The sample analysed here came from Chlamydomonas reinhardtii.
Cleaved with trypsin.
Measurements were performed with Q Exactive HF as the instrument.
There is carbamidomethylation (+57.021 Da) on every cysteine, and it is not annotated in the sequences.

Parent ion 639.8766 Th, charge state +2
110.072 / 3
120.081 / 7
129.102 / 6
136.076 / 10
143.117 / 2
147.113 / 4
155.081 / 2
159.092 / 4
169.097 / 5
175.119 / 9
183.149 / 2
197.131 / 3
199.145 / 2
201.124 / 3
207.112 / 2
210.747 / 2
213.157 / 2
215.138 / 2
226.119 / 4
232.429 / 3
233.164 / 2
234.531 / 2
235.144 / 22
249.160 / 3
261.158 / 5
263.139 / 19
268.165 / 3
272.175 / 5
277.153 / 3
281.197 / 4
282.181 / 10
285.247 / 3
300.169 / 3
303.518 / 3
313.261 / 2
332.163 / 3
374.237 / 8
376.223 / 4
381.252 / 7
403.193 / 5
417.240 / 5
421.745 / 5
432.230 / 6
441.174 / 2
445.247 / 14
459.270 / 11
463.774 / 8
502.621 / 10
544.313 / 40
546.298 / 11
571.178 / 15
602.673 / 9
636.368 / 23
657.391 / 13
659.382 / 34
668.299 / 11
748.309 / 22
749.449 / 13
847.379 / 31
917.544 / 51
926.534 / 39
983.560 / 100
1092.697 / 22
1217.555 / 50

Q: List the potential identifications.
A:
1. VYVPAIYVINK, very strong

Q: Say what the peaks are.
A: 129.10 [y1-H2O], 136.08 [imm(Y)], 147.11 [y1], 235.14 [a2], 261.16 [y2], 263.14 [b2], 268.17 [internal-VPA], 282.18 [internal-PAI], 374.24 [y3], 376.22 [internal-IYV], 445.25 [internal-PAIY], 459.27 [y8^2], 544.31 [internal-PAIYV], 636.37 [y5], 657.39 [internal-PAIYVI], 749.45 [y6], 917.54 [y8]

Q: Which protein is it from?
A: DRG1m (DRG1p, A8HYH7), residues 226 to 236; number of other genes with the same peptide: 1.

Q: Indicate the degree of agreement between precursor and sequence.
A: Expected m/z 639.8765; deviation +0.2 ppm.